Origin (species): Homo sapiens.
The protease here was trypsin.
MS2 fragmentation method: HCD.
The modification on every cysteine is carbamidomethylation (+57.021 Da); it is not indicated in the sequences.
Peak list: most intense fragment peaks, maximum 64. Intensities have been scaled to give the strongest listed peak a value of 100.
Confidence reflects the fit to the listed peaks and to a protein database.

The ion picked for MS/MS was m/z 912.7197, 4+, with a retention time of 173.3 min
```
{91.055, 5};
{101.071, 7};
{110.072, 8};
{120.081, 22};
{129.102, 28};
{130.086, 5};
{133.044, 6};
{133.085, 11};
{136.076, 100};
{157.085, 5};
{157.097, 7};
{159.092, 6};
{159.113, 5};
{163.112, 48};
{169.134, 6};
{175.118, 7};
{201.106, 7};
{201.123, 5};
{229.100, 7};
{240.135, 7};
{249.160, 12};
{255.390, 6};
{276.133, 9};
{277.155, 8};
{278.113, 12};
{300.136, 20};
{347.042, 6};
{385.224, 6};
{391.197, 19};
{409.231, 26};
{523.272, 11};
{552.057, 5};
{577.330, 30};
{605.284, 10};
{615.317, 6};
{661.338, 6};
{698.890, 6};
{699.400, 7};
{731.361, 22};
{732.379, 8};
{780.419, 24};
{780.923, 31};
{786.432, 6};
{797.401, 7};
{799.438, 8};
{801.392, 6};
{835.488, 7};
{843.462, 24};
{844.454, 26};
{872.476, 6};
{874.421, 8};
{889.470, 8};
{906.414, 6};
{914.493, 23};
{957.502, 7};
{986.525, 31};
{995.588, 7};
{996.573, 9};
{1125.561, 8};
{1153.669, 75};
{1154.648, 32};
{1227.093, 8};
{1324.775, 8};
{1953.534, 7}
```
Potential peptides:
1. LYNLDVFQYELYNPMALYGSVPVLLAHNPHR as its M+1 isotope: 90%
Mods: none | Chemical formula: C171H252N42O45S | Calculated monoisotopic mass: 3645.8442 Da | Explained intensity: 58% | From protein: Neutral alpha-glucosidase AB (GANAB, Q14697) | Taxon: Homo sapiens
Identified fragments: {"101.071": "immonium Q", "110.072": "immonium H", "120.081": "immonium F", "136.076": "immonium Y", "175.118": "y1", "201.106": "int PM-CO", "229.100": "int PM", "249.160": "a2", "276.133": "int FQ", "277.155": "b2", "278.113": "int YN", "300.136": "int PMA", "385.224": "y10+++", "391.197": "b3", "409.231": "y3", "523.272": "y4", "577.330": "y10++", "698.890": "y13++", "731.361": "y6", "780.419": "y14++", "780.923": "y14++ isotope", "844.454": "y7", "872.476": "y16++", "986.525": "y18++", "1153.669": "y10"}